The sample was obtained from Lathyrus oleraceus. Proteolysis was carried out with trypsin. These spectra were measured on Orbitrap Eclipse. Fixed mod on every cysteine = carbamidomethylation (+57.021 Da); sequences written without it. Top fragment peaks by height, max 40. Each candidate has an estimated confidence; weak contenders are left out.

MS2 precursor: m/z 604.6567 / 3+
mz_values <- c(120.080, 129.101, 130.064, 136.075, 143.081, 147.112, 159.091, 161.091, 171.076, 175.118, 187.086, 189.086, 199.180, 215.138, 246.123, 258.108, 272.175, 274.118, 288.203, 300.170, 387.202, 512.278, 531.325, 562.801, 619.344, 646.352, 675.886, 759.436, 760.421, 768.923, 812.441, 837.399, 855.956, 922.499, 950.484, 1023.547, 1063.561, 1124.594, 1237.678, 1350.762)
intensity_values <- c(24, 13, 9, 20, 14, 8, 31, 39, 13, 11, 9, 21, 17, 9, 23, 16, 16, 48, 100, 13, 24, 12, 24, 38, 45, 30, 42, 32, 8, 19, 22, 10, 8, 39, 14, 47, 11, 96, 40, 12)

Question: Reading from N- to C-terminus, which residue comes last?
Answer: Arginine, written R.

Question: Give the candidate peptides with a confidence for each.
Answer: TSSWLITTYLDKDLR (almost certain, 99%)

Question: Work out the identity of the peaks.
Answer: imm(Y) = 136.08, imm(W) = 159.09, a2 = 161.09, b2-H2O = 171.08, y1 = 175.12, b2 = 189.09, internal-IT = 215.14, internal-SW-CO = 246.12, b3-H2O = 258.11, internal-WL-CO = 272.18, internal-SW = 274.12, y2 = 288.20, internal-WL = 300.17, internal-SWL = 387.20, y8 2+ = 512.28, y4 = 531.33, y9 2+ = 562.80, y10 2+ = 619.34, y5 = 646.35, y11 2+ = 675.89, y6 = 759.44, y12 2+ = 768.92, y13 2+ = 812.44, y14 2+ = 855.96, y7 = 922.50, y8 = 1023.55, y9 = 1124.59, y10 = 1237.68, y11 = 1350.76

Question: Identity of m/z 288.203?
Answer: Ion: y2. m/z: 288.203. Corresponds to the last 2 residues (LR), charge 1+.

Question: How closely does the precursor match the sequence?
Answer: Calc. m/z 604.6561, error +1.0 ppm.